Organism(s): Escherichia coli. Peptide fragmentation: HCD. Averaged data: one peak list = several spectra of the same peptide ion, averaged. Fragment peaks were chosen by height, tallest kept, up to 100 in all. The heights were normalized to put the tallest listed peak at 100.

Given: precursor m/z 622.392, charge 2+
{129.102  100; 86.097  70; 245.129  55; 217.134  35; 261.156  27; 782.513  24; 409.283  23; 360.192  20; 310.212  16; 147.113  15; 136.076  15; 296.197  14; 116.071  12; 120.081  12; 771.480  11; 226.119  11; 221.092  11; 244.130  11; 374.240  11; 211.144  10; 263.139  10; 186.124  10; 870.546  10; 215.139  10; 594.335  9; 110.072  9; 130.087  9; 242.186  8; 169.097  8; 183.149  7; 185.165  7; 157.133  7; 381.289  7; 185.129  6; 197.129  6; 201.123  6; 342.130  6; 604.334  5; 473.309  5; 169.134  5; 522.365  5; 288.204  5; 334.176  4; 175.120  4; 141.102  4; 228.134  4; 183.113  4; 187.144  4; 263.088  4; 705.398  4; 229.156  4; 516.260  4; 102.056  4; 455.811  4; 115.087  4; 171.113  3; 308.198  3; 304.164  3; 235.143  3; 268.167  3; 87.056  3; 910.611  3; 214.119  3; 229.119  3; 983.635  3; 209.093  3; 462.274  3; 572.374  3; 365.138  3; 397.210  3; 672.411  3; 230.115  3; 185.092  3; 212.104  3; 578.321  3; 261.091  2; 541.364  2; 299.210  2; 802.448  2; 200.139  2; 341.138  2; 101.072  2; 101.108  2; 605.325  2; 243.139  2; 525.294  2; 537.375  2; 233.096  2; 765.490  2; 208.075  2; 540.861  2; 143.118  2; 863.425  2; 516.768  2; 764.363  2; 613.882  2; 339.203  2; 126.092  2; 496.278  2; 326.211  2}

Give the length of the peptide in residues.
11 residues in total.

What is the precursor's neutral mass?
The calculation (m/z − 1.00728) × 2 returns 1242.769 Da.

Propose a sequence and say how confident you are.
YGLKPIVVINK
Posterior probability: 99%

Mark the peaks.
147.113	y1
261.156	y2
374.240	y3
473.309	y4
572.374	y5
782.513	y7
910.611	y8
455.811	y8^2+
540.861	y10^2+
221.092	b2
334.176	b3
462.274	b4
672.411	b6
771.480	b7
870.546	b8
983.635	b9
129.102	y1-18
130.087	y1-17
244.130	y2-17
765.490	y7-17
613.882	parent-17^2+
299.210	int(GLK)
310.212	int(PIV)
409.283	int(PIVV)
522.365	int(PIVVI)
86.097	Imm-L/I
87.056	Imm-N
101.108	Imm-K
136.076	Imm-Y
541.364	y10^2+ isotope

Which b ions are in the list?
b2, b3, b4, b6, b7, b8 and b9.

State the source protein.
Large ribosomal subunit assembly factor BipA (bipA, P0DTT0), residues 119 to 129.

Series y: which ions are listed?
y1, y2, y3, y4, y5, y7, y8 and y10.

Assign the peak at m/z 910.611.
It is y8 at m/z 910.611: the last 8 residues (KPIVVINK), charge 1+.